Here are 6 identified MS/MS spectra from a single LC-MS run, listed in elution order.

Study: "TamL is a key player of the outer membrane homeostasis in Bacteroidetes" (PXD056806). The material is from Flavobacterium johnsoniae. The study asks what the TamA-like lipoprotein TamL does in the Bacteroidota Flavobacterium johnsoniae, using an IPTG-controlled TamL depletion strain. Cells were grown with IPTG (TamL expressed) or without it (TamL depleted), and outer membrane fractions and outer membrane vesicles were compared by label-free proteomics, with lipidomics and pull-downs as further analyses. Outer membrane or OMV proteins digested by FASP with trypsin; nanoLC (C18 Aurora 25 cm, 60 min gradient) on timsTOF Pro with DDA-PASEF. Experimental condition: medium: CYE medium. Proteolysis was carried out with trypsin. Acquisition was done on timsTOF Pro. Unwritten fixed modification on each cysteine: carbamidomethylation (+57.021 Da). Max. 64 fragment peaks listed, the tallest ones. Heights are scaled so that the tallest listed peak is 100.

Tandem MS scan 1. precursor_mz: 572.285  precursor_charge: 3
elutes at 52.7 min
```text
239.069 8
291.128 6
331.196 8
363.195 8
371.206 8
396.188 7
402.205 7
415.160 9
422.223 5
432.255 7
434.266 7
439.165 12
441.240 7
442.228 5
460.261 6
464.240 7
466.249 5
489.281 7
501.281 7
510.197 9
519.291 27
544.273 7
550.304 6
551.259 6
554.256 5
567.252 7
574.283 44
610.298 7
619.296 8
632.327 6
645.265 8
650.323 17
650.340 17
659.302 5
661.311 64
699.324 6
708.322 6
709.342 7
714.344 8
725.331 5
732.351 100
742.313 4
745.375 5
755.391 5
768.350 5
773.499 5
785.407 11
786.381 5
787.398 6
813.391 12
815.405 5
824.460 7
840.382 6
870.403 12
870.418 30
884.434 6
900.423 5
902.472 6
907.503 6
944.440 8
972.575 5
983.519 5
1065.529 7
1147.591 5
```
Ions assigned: 331.196 -> y(3) +SPK | 574.283 -> y(5) +DQ | 661.311 -> y(6) +S | 732.351 -> y(7) +A | 902.472 -> y(9) +GL | 1065.529 -> y(10) +Y | 432.255 -> b(4) | 519.291 -> b(5) +S | 650.340 -> b(6) +M | 813.391 -> b(7) +Y | 870.418 -> b(8) +G | 983.519 -> b(9) +L | 441.240 -> y(4)-H2O | 442.228 -> y(4)-NH3 | 714.344 -> y(7)-H2O | 884.434 -> y(9)-H2O | 501.281 -> b(5)-H2O | 632.327 -> b(6)-H2O | 439.165 -> SMYG internal
Putative peptide: KGFVSMYGLASDQSPK (99%)

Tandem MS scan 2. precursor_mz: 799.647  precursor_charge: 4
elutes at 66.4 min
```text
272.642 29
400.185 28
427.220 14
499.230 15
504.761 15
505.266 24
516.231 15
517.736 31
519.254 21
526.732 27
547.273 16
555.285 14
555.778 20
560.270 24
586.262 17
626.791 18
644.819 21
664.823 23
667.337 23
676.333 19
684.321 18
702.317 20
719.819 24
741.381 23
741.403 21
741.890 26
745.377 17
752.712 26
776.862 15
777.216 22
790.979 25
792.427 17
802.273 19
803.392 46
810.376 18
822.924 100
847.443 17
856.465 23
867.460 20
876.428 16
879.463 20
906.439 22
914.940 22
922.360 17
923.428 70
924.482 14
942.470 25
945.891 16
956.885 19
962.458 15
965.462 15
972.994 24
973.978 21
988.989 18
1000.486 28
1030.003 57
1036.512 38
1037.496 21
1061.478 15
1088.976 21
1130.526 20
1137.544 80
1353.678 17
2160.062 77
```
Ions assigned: 741.381 -> y(13)(2+) | 822.924 -> y(14)(2+) +Y | 879.463 -> y(15)(2+) +I | 1030.003 -> y(18)(2+) +DAD | 2160.062 -> y(19) +T | 923.428 -> b(9) | 1036.512 -> b(10) +L | 1137.544 -> b(11) +T | 626.791 -> b(12)(2+) +D | 719.819 -> b(14)(2+) +AD | 676.333 -> y(12)-NH3(2+) | 560.270 -> b(11)-H2O(2+) | 400.185 -> DGNL internal | 505.266 -> DIYL internal
Putative peptide: ISIDHADGNLTDADIYLQDNQTGITHNLK (90%)

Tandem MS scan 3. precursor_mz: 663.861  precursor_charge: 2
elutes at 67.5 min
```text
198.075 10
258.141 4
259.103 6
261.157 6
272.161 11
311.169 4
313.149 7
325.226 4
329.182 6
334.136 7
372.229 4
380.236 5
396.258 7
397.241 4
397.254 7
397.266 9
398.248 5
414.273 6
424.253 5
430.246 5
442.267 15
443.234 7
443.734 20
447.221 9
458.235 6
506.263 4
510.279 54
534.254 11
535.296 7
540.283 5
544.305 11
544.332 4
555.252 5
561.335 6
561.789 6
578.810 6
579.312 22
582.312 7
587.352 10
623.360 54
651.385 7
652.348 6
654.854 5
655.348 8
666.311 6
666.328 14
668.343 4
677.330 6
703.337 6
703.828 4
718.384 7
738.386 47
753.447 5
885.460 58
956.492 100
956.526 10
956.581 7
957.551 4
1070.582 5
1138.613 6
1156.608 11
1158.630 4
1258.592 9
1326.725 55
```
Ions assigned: 510.279 -> y(4) | 623.360 -> y(5) +L | 738.386 -> y(6) +D | 885.460 -> y(7) +F | 443.234 -> y(7)(2+) | 956.492 -> y(8) +A | 535.296 -> y(9)(2+) +I | 1156.608 -> y(10) +S | 578.810 -> y(10)(2+) | 258.141 -> b(3) +GLS | 442.267 -> b(5) +IA | 1138.613 -> y(10)-H2O | 424.253 -> b(5)-H2O | 414.273 -> a(5) | 654.854 -> prec-H2O(2+) | 655.348 -> prec-NH3(2+) | 1326.725 -> prec | 272.161 -> SIA internal
Putative peptide: GLSIAFDLPTHR (99%)

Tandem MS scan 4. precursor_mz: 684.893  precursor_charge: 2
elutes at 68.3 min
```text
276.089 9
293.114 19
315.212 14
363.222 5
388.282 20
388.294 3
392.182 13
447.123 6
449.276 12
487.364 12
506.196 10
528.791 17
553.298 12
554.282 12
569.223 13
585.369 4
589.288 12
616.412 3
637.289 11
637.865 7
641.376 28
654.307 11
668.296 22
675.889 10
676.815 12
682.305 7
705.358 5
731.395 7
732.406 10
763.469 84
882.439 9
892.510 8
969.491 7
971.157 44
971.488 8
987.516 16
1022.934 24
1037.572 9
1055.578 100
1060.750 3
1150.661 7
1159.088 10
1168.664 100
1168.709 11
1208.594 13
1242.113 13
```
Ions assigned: 388.294 -> y(3) +LKK | 487.364 -> y(4) +V | 616.412 -> y(5) +E | 763.469 -> y(6) +F | 892.510 -> y(7) +E | 1055.578 -> y(8) +Y | 1168.664 -> y(9) +L | 641.376 -> y(10)(2+) +I | 882.439 -> b(7) | 1037.572 -> y(8)-H2O | 1150.661 -> y(9)-H2O | 675.889 -> prec-H2O(2+) | 293.114 -> YE internal | 569.223 -> YEFE internal
Putative peptide: SILYEFEVLKK (99%)

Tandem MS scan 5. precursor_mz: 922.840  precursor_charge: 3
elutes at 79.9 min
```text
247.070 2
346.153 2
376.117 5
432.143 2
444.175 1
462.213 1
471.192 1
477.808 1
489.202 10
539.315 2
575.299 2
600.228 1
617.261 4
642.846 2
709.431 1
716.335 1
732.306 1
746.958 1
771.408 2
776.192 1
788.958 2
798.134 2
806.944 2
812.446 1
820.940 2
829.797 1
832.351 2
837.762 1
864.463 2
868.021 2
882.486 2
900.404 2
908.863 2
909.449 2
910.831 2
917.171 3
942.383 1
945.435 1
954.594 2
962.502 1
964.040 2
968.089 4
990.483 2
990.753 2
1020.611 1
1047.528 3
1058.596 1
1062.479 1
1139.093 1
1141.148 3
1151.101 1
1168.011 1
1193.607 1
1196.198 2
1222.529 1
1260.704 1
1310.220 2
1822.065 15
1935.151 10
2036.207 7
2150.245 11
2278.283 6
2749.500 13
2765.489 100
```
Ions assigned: 954.594 -> y(9) | 477.808 -> y(9)(2+) | 746.958 -> y(14)(2+) | 868.021 -> y(16)(2+) +EI | 1822.065 -> y(17) +S | 1935.151 -> y(18) +I | 968.089 -> y(18)(2+) | 2036.207 -> y(19) +T | 2150.245 -> y(20) +N | 2278.283 -> y(21) +Q | 1196.198 -> y(22)(2+) +L | 1260.704 -> y(23)(2+) +E | 376.117 -> b(3) +MDE | 489.202 -> b(4) +L | 617.261 -> b(5) +Q | 832.351 -> b(7) +NT | 945.435 -> b(8) +I | 471.192 -> b(4)-H2O | 600.228 -> b(5)-NH3 | 1139.093 -> b(21)-NH3(2+) | 917.171 -> prec-NH3(3+) | 539.315 -> PELAK internal
Putative peptide: MDELQNTISEIPELAKPVSVVNLVK (90%)

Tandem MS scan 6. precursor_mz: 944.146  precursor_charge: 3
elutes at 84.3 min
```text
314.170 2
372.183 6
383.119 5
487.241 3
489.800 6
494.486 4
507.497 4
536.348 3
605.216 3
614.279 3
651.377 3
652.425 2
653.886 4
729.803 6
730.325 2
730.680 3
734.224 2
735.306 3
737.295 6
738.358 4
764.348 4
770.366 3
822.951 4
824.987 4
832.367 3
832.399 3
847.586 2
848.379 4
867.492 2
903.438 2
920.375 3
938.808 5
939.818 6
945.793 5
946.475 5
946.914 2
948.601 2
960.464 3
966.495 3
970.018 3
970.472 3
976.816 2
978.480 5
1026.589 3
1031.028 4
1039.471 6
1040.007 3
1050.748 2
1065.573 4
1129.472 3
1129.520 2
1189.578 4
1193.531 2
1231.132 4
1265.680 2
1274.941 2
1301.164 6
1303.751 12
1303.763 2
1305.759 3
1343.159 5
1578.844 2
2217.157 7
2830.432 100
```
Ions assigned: 536.348 -> y(4) | 651.377 -> y(5) +D | 489.800 -> y(8)(2+) +LLT | 1303.751 -> y(11) +PLD | 1065.573 -> y(17)(2+) | 2217.157 -> y(18) +S | 1301.164 -> y(22)(2+) | 372.183 -> b(4) | 614.279 -> b(6) +NQ | 848.379 -> b(8) +SF | 764.348 -> b(13)(2+) | 1040.007 -> b(18)(2+) | 2830.432 -> prec
Putative peptide: TQAANQSFDYKSWPLDLLTDYIIK (90%)